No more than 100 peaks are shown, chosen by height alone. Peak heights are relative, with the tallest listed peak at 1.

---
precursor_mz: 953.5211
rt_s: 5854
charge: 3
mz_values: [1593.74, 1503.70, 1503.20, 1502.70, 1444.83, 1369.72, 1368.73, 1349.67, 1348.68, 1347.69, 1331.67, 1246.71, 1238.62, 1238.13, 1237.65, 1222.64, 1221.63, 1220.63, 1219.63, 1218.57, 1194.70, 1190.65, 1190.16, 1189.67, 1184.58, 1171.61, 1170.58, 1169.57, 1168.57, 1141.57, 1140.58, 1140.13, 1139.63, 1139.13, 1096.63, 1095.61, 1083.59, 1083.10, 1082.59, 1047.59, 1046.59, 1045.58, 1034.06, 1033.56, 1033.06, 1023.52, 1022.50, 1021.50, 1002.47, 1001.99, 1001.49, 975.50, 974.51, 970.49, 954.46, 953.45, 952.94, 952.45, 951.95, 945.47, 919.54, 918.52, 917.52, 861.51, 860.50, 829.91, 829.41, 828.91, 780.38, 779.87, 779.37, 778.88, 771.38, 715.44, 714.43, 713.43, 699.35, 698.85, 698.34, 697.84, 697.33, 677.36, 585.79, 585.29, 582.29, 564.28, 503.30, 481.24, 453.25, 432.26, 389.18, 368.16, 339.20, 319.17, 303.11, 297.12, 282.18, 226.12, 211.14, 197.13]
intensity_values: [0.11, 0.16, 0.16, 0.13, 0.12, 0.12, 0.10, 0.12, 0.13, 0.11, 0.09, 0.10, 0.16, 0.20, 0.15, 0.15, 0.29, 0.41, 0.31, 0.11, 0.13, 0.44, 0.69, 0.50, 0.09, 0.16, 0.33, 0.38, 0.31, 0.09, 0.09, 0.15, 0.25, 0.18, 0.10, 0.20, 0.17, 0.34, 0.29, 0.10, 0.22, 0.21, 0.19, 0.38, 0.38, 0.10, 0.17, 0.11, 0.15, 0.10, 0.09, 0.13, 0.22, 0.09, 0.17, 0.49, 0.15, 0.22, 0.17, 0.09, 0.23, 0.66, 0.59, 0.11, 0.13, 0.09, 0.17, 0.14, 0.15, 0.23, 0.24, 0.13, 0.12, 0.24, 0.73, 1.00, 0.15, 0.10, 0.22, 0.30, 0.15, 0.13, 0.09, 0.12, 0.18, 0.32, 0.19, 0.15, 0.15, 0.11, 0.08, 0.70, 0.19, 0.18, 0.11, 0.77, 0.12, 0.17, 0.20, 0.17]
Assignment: [-17.0265]-QGQAITLVTQYDIHLVHAIEEQIKK [90%]
Formula: C129H208N34O39; Monoisotopic mass: 2857.5338 Da; Precursor mass error: +2.7 ppm; Explained intensity: 38%; Bond coverage: 10 of 24; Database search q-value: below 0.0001; From protein: Probable ATP-dependent RNA helicase DDX49 (DDX49, Q9Y6V7); Location: 345-369; Precursor neutral mass: 2857.541 Da; Residues whose order the peaks leave open: Q1-Q3, T9-Q10, Y11-I13, H14-L15, H17-K25
Assigned peaks:
1095.61: y9
1194.70: y10
1444.83: y12
918.52: y15²⁺
1033.06: y17²⁺
1082.59: y18²⁺
1139.13: y19²⁺
1189.67: y20²⁺
297.12: b3
368.16: b4
481.24: b5
582.29: b6
564.28: b6-H2O
677.36: b7-H2O
1169.57: b11-NH3
1347.69: b24-H2O²⁺
453.25: a5
1033.56: y17²⁺ 13C
1034.06: y17²⁺ 13C2
1083.10: y18²⁺ 13C
1083.59: y18²⁺ 13C2
1139.63: y19²⁺ 13C
1140.13: y19²⁺ 13C2
1170.58: b11-NH3 13C
1190.16: y20²⁺ 13C
1190.65: y20²⁺ 13C2

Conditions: The sample under study is from Homo sapiens. The sample: material: anti-Flag immunoprecipitate from whole-cell lysate; extract: Flag affinity pull-down, SDS-PAGE gel bands. Enzyme: trypsin. Instrument: Q Exactive HF, HCD.